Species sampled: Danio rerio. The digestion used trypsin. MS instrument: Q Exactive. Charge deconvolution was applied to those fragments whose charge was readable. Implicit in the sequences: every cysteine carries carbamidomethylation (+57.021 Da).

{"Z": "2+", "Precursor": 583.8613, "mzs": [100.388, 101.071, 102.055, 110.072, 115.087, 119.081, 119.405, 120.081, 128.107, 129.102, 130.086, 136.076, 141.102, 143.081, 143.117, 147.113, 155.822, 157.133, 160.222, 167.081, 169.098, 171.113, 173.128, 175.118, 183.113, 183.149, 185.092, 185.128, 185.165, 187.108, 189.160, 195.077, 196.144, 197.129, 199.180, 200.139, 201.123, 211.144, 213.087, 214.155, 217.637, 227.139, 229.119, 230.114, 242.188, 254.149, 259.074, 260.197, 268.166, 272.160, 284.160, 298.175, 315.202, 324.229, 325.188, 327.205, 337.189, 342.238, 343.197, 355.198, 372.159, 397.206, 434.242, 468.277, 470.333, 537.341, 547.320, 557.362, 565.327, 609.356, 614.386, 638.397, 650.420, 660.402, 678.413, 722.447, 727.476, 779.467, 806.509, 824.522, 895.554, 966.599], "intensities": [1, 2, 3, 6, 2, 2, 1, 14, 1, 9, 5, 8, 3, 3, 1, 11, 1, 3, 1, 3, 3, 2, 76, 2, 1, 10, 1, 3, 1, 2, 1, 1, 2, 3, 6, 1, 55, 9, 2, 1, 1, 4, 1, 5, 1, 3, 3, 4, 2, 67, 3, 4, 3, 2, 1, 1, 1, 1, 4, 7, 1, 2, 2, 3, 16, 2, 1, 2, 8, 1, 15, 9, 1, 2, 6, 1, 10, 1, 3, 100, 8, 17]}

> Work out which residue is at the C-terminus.
K, lysine.

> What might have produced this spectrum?
  SIAAPLGSPLIK, 99%

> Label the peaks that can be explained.
824.522: y8 | 173.128: a2 | 272.160: b3 | 201.123: b2 | 966.599: y10 | 470.333: y4 | 614.386: y6 | 147.113: y1 | 183.149: PL-CO internal | 727.476: y7 | 211.144: PL internal | 129.102: y1-H2O | 895.554: y9 | 355.198: PLGS internal | 130.086: y1-NH3 | 260.197: y2 | 298.175: SPL internal | 343.197: b4 | 157.133: IA-CO internal | 167.081: SP-H2O internal | 254.149: b3-H2O | 806.509: y8-H2O | 185.128: IA internal | 315.202: a4 | 141.102: AP-CO internal | 143.081: AA internal | 169.098: AP internal | 324.229: PLI internal | 268.166: PLG internal | 557.362: y5 | 171.113: LG internal | 115.087: AA-CO internal | 325.188: b4-H2O | 242.188: y2-H2O | 185.092: SP internal | 143.117: LG-CO internal | 183.113: b2-H2O

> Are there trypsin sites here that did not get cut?
None were missed.

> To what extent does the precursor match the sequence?
By calculation the m/z is 583.8608, which means an error of +0.8 ppm.

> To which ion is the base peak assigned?
The peak at m/z 824.522 belongs to y8, i.e. the last 8 residues (PLGSPLIK), charge 1+.